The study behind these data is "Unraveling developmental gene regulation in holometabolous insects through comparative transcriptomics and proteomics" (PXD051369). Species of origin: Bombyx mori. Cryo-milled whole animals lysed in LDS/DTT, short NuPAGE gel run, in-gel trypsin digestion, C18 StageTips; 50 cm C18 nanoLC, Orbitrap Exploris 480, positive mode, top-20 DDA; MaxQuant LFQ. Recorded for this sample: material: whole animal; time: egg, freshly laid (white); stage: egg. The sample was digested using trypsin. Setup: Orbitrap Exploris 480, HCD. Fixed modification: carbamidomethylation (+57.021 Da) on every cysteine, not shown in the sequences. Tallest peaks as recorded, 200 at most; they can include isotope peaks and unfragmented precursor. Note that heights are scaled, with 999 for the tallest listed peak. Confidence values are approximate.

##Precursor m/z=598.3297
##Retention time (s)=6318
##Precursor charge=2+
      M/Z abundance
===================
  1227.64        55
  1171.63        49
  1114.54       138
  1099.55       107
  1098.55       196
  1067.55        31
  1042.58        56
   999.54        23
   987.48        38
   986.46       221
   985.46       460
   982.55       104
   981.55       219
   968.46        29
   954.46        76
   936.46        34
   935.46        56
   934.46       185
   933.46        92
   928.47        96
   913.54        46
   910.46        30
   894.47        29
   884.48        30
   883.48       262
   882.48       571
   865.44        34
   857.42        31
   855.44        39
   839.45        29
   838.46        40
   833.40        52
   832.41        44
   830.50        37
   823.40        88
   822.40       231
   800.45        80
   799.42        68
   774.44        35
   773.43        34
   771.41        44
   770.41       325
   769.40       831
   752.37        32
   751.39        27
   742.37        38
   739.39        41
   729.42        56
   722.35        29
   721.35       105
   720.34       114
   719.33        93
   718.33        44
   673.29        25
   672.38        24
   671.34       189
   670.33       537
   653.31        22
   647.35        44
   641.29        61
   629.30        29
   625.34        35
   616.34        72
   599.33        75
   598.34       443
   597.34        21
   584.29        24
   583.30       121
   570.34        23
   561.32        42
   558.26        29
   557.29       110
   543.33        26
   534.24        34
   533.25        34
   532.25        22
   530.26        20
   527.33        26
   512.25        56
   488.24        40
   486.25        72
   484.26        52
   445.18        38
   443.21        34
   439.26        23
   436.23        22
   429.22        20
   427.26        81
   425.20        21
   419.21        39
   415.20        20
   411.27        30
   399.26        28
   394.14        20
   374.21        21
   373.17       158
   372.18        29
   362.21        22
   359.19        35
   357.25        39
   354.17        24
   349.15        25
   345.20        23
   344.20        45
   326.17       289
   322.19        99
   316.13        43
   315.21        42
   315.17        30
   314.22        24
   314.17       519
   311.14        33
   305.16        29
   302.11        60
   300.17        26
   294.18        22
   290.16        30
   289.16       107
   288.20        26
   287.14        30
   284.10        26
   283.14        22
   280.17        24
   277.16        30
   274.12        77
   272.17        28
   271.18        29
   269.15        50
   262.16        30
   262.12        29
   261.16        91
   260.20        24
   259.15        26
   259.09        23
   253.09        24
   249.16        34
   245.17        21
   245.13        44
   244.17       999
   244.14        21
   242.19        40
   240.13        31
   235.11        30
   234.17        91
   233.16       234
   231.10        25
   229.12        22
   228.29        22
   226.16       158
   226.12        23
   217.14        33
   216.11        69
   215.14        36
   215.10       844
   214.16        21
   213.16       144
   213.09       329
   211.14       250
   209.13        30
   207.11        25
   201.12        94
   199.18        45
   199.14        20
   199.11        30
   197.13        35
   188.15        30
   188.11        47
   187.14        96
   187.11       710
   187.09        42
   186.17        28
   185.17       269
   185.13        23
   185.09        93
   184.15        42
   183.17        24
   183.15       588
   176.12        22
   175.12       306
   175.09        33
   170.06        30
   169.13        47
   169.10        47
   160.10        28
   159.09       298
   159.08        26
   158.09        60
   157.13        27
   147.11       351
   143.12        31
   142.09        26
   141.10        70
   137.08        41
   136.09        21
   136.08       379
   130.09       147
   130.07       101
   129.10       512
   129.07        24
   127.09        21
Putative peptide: DVVIVSFNFR, 99%
Error: +4.3 ppm
Bond coverage: 8 of 9
Measured neutral mass: 1194.645 Da
Order taken from the database: D1-V2
Peak identities:
m/z 175.12: y1
m/z 322.19: y2
m/z 436.23: y3
m/z 583.30: y4
m/z 670.33: y5
m/z 769.40: y6
m/z 882.48: y7
m/z 981.55: y8
m/z 215.10: b2
m/z 314.17: b3
m/z 427.26: b4
m/z 158.09: y1-NH3
m/z 305.16: y2-NH3
m/z 419.21: y3-NH3
m/z 653.31: y5-NH3
m/z 751.39: y6-H2O
m/z 752.37: y6-NH3
m/z 187.11: a2
m/z 399.26: a4
m/z 349.15: internal SFN
m/z 176.12: y1 M+1
m/z 188.11: a2 M+1
m/z 216.11: b2 M+1
m/z 671.34: y5 M+1
m/z 770.41: y6 M+1
m/z 771.41: y6 M+2
m/z 883.48: y7 M+1
m/z 884.48: y7 M+2
m/z 982.55: y8 M+1